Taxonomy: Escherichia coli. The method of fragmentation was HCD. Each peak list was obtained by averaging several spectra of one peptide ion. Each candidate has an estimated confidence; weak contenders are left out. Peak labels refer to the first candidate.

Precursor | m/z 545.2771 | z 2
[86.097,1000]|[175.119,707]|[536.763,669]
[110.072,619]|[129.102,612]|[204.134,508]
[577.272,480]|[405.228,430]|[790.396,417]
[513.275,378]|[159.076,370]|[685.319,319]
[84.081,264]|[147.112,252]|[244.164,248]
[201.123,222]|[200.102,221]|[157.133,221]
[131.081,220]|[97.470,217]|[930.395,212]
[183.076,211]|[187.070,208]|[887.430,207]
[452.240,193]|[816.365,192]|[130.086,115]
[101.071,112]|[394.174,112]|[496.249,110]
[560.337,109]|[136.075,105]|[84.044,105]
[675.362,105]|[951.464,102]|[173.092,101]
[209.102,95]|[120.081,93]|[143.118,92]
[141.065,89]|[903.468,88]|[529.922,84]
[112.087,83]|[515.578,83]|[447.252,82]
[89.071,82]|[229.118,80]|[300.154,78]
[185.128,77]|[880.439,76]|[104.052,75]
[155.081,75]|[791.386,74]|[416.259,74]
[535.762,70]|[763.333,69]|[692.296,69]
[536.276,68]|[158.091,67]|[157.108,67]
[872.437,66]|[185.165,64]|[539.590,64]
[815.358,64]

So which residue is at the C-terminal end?
R (arginine).

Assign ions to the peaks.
[(175.12, "y1 +R"), (405.23, "y3 +MV"), (577.27, "y5 +GD"), (692.30, "y6 +N[+0.9840]"), (763.33, "y7 +A"), (513.28, "b5"), (685.32, "b7 +GD"), (816.37, "b8 +M"), (157.11, "y1-H2O"), (158.09, "y1-NH3"), (496.25, "b5-NH3"), (536.28, "parent-H2O++"), (536.76, "parent-NH3++"), (300.15, "internal IAN[+0.9840]"), (86.10, "imm(L/I)"), (104.05, "imm(M)"), (112.09, "imm(R-NH3)")]

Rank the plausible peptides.
RGIAN[+0.9840]GDMVR
Estimated probability: 99%

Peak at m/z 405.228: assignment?
At m/z 405.228: y3, corresponding to the last 3 residues (MVR), charge 1+.

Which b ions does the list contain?
b5, b7 and b8.

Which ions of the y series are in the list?
y1, y3, y5, y6 and y7.

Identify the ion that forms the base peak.
That peak, m/z 86.097, is imm(L/I): the immonium ion of leucine or isoleucine.